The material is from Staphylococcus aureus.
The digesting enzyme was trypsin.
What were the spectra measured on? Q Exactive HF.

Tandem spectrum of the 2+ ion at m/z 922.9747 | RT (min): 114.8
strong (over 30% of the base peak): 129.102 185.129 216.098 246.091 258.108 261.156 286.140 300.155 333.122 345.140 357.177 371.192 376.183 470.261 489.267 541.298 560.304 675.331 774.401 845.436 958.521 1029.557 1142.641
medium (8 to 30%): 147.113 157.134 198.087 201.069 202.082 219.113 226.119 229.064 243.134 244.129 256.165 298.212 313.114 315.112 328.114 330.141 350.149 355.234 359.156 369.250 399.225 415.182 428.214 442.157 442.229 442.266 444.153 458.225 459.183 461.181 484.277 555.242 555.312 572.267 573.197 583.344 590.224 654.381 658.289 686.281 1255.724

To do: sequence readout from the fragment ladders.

Given a precursor m/z of 922.9747 and a charge of 2+, the neutral mass equals 1843.935 Da.

y-ion series, C-terminus onward, starting at 19.018 (water plus a proton):
y1 147.113: +128.095 = K
y2 261.156: +114.043 = N
y3 376.183: +115.027 = D
y4 489.267: +113.084 = L/I
y5 560.304: +71.037 = A
y6 675.331: +115.027 = D
y7 774.401: +99.070 = V
y8 845.436: +71.035 = A
y9 958.521: +113.085 = L/I
y10 1029.557: +71.036 = A
y11 1142.641: +113.084 = L/I
y12 1255.724: +113.083 = L/I
Mass difference, last y ion to MH+: 589.22 = an unassigned stretch

b ions: N-terminus first, starting mass one proton (1.007):
b2 246.091: +245.084 = a gap consistent with M + N
b3 333.122: +87.031 = S
b4 461.181: +128.059 = Q
b5 590.224: +129.043 = E

Putting the steps together: [245.084 Da]SQELLALAVDALDNK. This is not a full sequence. Any L could be I.

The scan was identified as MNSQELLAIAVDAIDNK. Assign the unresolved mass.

- MN: calculated 245.083, observed 245.084
The peptide's calculated mass is 1843.935 Da.

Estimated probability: 99%
Peak labels:
y1 147.113
y2 261.156
y3 376.183
y4 489.267
y5 560.304
y6 675.331
y7 774.401
y8 845.436
y9 958.521
y10 1029.557
y11 1142.641
y12 1255.724
b2 246.091
b3 333.122
b4 461.181
b5 590.224
y1-18 129.102
y2-17 244.129
y3-17 359.156
b2-17 229.064
b3-18 315.112
b4-17 444.153
b5-17 573.197
b6-17 686.281
int LA-28 157.134
int LA 185.129
int SQ-18 198.087
int NS 202.082
int SQ 216.098
int EL 243.134
int AIA 256.165
int QE 258.108
int AVD 286.140
int LLA 298.212
int DAI 300.155
int NSQ 330.141
int SQE 345.140
int AIAV 355.234
int AVDA 357.177
int LAIA 369.250
int QEL 371.192
int IAVD 399.225
int DAID 415.182
int SQEL 458.225
int NSQE 459.183
int QELL 484.277